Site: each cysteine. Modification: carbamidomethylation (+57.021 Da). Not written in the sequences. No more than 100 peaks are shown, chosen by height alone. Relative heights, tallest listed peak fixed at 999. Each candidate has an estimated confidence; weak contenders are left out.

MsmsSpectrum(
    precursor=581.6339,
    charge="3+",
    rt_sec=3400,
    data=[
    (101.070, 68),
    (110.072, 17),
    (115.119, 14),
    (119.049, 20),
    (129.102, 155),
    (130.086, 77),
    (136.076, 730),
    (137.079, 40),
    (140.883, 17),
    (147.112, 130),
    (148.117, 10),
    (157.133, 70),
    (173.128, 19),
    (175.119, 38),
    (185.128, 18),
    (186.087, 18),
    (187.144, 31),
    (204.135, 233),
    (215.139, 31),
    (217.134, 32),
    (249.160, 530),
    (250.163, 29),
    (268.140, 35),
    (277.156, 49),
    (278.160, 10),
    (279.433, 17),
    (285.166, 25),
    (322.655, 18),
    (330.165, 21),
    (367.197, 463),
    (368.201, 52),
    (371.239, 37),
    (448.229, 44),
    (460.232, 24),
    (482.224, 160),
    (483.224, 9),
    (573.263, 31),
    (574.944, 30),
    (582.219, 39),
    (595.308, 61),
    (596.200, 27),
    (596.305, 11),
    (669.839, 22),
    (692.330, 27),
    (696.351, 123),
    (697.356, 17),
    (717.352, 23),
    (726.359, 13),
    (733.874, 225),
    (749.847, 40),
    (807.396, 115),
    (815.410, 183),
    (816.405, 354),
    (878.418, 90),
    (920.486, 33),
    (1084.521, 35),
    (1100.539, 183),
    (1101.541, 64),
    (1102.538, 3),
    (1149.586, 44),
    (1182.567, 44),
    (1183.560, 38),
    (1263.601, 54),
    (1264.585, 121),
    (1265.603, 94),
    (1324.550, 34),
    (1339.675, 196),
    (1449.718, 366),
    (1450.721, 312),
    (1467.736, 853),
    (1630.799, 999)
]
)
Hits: {"IYQRPFGGQTLDYGK": "high, 99%"}
Mods: none
Precursor error: +0.6 ppm
Explained intensity: 53%
Bonds covered: 10 of 14
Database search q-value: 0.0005
From protein: Succinate dehydrogenase [ubiquinone] flavoprotein subunit, mitochondrial (SdhAL, Q8SX97)
Protein positions: 153-167
Organism: Drosophila melanogaster
Measured neutral mass: 1741.880 Da
Order taken from the database: P5-Q9
Assigned peaks: 101.070 = Imm-Q, 129.102 = y1-H2O, 130.086 = y1-NH3, 136.076 = Imm-Y, 137.079 = Imm-Y+i, 147.112 = y1, 148.117 = y1+i, 186.087 = int GQ, 187.144 = int TL-CO, 204.135 = y2, 215.139 = int TL, 249.160 = a2, 250.163 = a2+i, 277.156 = b2, 278.160 = b2+i, 285.166 = int QR, 330.165 = int TLD, 367.197 = y3, 368.201 = y3+i, 448.229 = int YQR, 482.224 = y4, 483.224 = y4+i, 595.308 = y5, 669.839 = y12²⁺, 696.351 = y6, 697.356 = y6+i, 733.874 = y13²⁺, 807.396 = y7-NH3, 815.410 = y14²⁺, 1182.567 = y11, 1449.718 = y13-NH3, 1450.721 = y13-NH3+i

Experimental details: The sample is from Drosophila melanogaster. Sample conditions: strain: w1118; material: sperm from seminal vesicles; time: 7 days old; medium: cornmeal medium. Proteolysis was carried out with trypsin. Mass spectrometer used: Q Exactive.